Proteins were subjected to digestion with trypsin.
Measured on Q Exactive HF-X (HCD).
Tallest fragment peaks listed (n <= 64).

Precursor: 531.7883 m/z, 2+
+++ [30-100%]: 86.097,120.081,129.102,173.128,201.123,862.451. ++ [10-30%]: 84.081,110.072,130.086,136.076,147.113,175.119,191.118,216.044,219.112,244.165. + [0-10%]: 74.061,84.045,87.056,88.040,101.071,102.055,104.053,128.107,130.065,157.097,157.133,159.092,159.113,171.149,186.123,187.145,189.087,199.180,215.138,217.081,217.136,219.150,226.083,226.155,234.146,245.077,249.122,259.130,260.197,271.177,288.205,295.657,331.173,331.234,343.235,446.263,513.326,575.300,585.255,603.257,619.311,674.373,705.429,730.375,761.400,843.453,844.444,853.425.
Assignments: 147.113 [y1], 260.197 [y2], 331.234 [y3], 446.263 [y4], 575.300 [y5], 674.373 [y6], 761.400 [y7], 862.451 [y8], 201.123 [b2], 129.102 [y1-18], 130.086 [y1-17], 844.444 [y8-18], 74.061 [a1], 173.128 [a2], 189.087 [internal TS], 217.081 [internal ED-28], 245.077 [internal ED], 84.045 [imm. E-18], 84.081 [imm. K-17], 86.097 [imm. L/I], 88.040 [imm. D], 102.055 [imm. E]
Top candidate: TVTSVEDALK 0.99
Modified residues: none
Formula: C45H79N11O18
Theoretical neutral mass: 1061.5605 Da
Error: +1.5 ppm
Matched intensity: 59%
Bonds covered: 8 of 9
Order not shown by the fragments: T1-V2